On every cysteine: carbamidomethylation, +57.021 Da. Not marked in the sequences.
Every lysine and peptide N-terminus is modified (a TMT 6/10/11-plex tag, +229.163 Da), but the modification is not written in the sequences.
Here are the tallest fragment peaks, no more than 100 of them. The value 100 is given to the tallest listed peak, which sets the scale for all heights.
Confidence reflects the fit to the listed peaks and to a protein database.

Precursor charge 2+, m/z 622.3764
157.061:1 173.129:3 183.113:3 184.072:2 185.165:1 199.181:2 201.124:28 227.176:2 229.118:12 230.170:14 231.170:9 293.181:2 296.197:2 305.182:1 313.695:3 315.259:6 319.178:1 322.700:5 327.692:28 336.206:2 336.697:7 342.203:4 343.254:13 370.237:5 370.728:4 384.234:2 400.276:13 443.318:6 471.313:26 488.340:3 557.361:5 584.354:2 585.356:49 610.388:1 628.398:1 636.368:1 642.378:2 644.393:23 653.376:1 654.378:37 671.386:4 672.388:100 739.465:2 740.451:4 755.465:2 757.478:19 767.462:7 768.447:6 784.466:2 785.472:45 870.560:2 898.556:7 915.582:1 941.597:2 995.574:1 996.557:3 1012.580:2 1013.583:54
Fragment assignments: y2 231.17, b1 343.25, b2 400.28, b3 471.31, b4 585.36, b5 672.39, b6 785.47, b7 898.56, b8 1013.58, b5-H2O 654.38, b6-H2O 767.46, b6-NH3 768.45, b8-H2O 995.57, b8-NH3 996.56, a1 315.26, a3 443.32, a4 557.36, a5 644.39, a6 757.48, a7 870.56, internal-SL-CO 173.13, internal-SL-H2O 183.11, internal-LL-CO 199.18, internal-SL 201.12, internal-LL 227.18, internal-LD 229.12, internal-LLD 342.20, intact tag 230.17
Peptide call: LGANSLLDLV, secure
Mods: only the fixed ones; Chemical formula: C53[13C]4H99N12[15N]O17; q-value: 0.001; Protein: Succinate dehydrogenase [ubiquinone] flavoprotein subunit, mitochondrial (SDHA, P31040); Location: 452-461; Species: Homo sapiens; Order not fixed by the main ion series: L9-V10

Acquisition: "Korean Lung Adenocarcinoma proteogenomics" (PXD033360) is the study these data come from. In terms of species, the sample is from Homo sapiens. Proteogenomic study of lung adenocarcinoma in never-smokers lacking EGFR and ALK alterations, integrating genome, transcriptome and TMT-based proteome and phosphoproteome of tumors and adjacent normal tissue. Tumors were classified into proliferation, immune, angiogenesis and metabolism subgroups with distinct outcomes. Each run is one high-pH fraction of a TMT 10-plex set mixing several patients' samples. Sample details: material: lung tissue; clinical group: never-smoker lung adenocarcinoma without EGFR or ALK alteration; extract: tryptic peptides, high-pH reversed-phase fraction, global proteome; fraction: 11. Digestion: trypsin. Instrument: Q Exactive, HCD.